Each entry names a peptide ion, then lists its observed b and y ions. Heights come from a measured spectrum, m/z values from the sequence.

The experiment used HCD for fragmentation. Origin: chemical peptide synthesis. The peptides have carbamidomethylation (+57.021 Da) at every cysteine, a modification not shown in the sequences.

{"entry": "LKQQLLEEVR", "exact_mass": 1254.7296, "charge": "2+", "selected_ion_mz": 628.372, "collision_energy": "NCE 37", "ions": [[1014.56, 100, "y8+"], [886.50, 61, "y7+"], [175.12, 58, "y1+"], [645.36, 54, "y5+"], [758.44, 52, "y6+"], [274.19, 49, "y2+"], [532.27, 30, "y4+"], [242.19, 26, "b2+"], [370.24, 23, "b3+"], [403.23, 22, "y3+"], [571.83, 18, "y9++"], [1142.65, 5, "y9+"], [498.30, 3, "b4+"], [982.56, 1, "b8+"]]}

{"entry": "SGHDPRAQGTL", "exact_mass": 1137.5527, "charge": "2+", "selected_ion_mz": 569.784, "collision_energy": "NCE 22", "ions": [[497.76, 100, "y9++"], [742.42, 91, "y7+"], [397.15, 80, "b4+"], [504.24, 48, "b10++"], [282.12, 25, "b3+"], [857.45, 24, "y8+"], [425.20, 10, "b8++"], [526.27, 6, "y10++"], [849.40, 5, "b8+"], [453.71, 4, "b9++"], [233.15, 3, "y2+"], [489.27, 3, "y5+"], [1007.47, 2, "b10+"], [721.34, 2, "b7+"], [290.17, 2, "y3+"], [418.23, 2, "y4+"], [906.42, 2, "b9+"], [645.37, 2, "y6+"], [132.10, 1, "y1+"]]}

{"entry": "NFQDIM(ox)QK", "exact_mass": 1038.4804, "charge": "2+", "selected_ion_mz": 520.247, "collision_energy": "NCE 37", "ions": [[422.21, 100, "y3+"], [650.32, 79, "y5+"], [535.29, 54, "y4+"], [147.11, 47, "y1+"], [778.38, 39, "y6+"], [262.12, 39, "b2+"], [275.17, 37, "y2+"], [390.18, 14, "b3+"], [505.20, 13, "b4+"], [925.44, 4, "y7+"]]}

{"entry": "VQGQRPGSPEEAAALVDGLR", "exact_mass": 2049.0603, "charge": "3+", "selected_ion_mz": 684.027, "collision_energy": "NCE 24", "ions": [[911.97, 100, "y18++"], [743.44, 68, "y7+"], [559.32, 59, "y5+"], [654.32, 59, "b13++"], [672.40, 58, "y6+"], [689.84, 55, "b14++"], [618.80, 54, "b12++"], [814.48, 41, "y8+"], [228.13, 40, "b2+"], [583.28, 36, "b11++"], [460.25, 29, "y4+"], [620.83, 21, "y12++"], [746.38, 20, "b15++"], [885.52, 19, "y9+"], [810.42, 18, "b8+"], [345.22, 18, "y3+"], [518.76, 13, "b10++"], [741.38, 9, "y15++"], [1014.56, 9, "y10+"], [976.00, 6, "y19++"], [1036.52, 5, "b10+"], [795.92, 5, "b16++"], [405.71, 4, "b8++"], [175.12, 4, "y1+"], [883.46, 3, "y17++"], [1165.56, 3, "b11+"], [819.43, 3, "y16++"], [336.71, 3, "y6++"], [285.16, 3, "b3+"], [853.43, 3, "b17++"], [413.21, 3, "b4+"], [407.74, 2, "y8++"], [1143.60, 2, "y11+"], [723.39, 2, "b7+"], [372.22, 2, "y7++"], [1240.65, 2, "y12+"], [454.24, 2, "b9++"], [1378.67, 2, "b14+"], [1307.63, 2, "b13+"], [1236.60, 2, "b12+"], [443.26, 2, "y9++"], [288.20, 1, "y2+"], [507.78, 1, "y10++"], [280.16, 1, "y5++"], [664.35, 1, "y13++"]]}

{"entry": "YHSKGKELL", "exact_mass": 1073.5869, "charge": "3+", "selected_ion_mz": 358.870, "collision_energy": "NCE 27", "ions": [[301.13, 100, "b2+"], [132.10, 84, "y1+"], [456.27, 60, "y8++"], [472.25, 29, "b8++"], [415.71, 24, "b7++"], [559.34, 22, "y5+"], [387.74, 16, "y7++"]]}

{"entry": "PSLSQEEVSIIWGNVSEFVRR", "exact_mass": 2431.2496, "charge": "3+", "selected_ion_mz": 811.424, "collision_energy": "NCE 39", "ions": [[175.12, 100, "y1+"], [1068.05, 81, "y18++"], [185.09, 77, "b2+"], [960.50, 55, "y16++"], [781.93, 52, "y13++"], [1168.11, 49, "y20++"], [895.98, 46, "y15++"], [831.46, 45, "y14++"], [1124.59, 32, "y19++"], [298.18, 24, "b3+"], [1024.53, 23, "y17++"], [625.33, 22, "y10++"], [681.87, 20, "y11++"], [1249.64, 19, "y10+"], [1063.56, 17, "y9+"], [738.41, 14, "y12++"], [1362.73, 14, "y11+"], [577.36, 10, "y4+"], [532.29, 10, "y9++"], [385.21, 9, "b4+"]]}